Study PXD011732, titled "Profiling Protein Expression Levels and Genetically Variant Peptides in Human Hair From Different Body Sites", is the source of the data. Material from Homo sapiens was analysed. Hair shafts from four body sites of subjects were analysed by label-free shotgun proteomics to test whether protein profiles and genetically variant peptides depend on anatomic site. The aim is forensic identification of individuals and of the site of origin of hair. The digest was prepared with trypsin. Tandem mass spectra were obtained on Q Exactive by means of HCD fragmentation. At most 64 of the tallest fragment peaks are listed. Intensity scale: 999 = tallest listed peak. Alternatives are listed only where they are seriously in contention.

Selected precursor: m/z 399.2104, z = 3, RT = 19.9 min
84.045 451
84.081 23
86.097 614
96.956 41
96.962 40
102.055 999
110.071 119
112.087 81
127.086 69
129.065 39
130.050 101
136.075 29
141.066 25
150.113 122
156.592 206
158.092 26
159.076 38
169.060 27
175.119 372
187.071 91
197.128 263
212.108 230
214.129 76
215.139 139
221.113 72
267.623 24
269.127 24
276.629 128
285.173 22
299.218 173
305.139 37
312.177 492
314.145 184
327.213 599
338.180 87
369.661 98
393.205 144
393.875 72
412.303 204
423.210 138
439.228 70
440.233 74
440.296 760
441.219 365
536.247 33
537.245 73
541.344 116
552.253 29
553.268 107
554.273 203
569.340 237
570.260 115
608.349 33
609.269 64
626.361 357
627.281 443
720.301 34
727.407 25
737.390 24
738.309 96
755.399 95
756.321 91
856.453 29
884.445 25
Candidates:
  (cam)-RLLEGEEHR: probable, 90%
Modified residues: carbamidomethylation on the N-terminus; Theoretical neutral mass: 1194.6105 Da; Precursor mass error: -1.0 ppm; Bond coverage: 8 of 8; Measured neutral mass: 1194.609 Da; Residues the ladder does not order: none
Peak annotations: 175.119 = y1 | 312.177 = y2 | 156.592 = y2 2+ | 441.219 = y3 | 221.113 = y3 2+ | 570.260 = y4 | 627.281 = y5 | 314.145 = y5 2+ | 756.321 = y6 | 214.129 = b1 | 327.213 = b2 | 440.296 = b3 | 569.340 = b4 | 285.173 = b4 2+ | 626.361 = b5 | 755.399 = b6 | 884.445 = b7 | 158.092 = y1-NH3 | 423.210 = y3-H2O | 212.108 = y3-H2O 2+ | 552.253 = y4-H2O | 276.629 = y4-H2O 2+ | 609.269 = y5-H2O | 305.139 = y5-H2O 2+ | 738.309 = y6-H2O | 369.661 = y6-H2O 2+ | 608.349 = b5-H2O | 737.390 = b6-H2O | 299.218 = a2 | 412.303 = a3 | 541.344 = a4 | 727.407 = a6 | 856.453 = a7 | 393.205 = precursor-H2O 3+ | 159.076 = int. EG-CO | 169.060 = int. EG-H2O | 187.071 = int. EG | 84.045 = imm E-H2O | 86.097 = imm L/I | 102.055 = imm E | 110.071 = imm H | 112.087 = imm R-NH3